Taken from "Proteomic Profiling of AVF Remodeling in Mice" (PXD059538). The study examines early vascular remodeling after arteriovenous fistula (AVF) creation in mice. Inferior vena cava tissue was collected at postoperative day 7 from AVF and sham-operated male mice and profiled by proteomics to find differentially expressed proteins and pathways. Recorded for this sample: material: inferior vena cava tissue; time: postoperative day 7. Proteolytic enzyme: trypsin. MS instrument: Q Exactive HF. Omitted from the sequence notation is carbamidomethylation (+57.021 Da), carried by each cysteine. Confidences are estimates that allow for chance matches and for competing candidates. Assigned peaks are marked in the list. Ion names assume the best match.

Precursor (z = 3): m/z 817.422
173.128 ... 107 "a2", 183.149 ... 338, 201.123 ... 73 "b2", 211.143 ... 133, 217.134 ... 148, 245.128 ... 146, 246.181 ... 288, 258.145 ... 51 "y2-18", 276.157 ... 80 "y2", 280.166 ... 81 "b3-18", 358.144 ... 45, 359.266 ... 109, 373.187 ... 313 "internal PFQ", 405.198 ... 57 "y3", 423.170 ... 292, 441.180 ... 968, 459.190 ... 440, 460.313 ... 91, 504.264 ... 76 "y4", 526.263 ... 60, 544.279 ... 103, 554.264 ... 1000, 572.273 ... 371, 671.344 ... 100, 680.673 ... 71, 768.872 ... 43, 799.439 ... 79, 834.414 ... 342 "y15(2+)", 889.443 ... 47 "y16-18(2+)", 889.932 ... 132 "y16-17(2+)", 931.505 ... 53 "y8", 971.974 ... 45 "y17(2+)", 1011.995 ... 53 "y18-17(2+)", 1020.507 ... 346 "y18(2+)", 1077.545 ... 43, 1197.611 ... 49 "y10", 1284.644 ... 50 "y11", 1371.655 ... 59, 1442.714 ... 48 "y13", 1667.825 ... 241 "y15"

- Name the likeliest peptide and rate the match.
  {"VTPLPFQPQASSHETLNVVEEK": "99%"}